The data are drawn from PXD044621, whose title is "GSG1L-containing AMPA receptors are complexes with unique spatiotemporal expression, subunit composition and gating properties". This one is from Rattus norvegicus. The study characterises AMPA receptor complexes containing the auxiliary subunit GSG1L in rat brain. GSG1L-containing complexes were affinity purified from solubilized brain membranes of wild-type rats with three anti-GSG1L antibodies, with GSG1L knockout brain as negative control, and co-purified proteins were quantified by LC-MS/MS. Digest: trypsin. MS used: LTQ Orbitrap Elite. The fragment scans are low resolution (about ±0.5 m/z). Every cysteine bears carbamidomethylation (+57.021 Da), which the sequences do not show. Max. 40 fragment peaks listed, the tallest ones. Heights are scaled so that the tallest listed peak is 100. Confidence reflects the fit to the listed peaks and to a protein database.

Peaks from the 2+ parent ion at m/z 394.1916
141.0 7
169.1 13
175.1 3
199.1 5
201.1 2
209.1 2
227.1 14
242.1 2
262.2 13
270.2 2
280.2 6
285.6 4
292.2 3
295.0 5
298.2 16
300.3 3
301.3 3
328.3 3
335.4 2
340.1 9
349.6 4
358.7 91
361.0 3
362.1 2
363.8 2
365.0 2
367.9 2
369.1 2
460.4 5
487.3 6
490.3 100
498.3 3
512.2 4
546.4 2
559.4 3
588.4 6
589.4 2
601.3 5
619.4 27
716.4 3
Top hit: APEPMSR
Chance of being right: 98%
Modifications: none; Calculated mass: 786.3694 Da; Precursor mass error: -1.0 ppm; Share of listed intensity explained: 72%; Bond coverage: 5 of 6; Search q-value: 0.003; Precursor neutral mass: 786.369 Da
Labelled peaks:
- 175.1: y1
- 262.2: y2
- 490.3: y4
- 619.4: y5
- 716.4: y6
- 358.7: y6(2+)
- 169.1: b2
- 298.2: b3
- 601.3: y5-18
- 280.2: b3-18
- 270.2: a3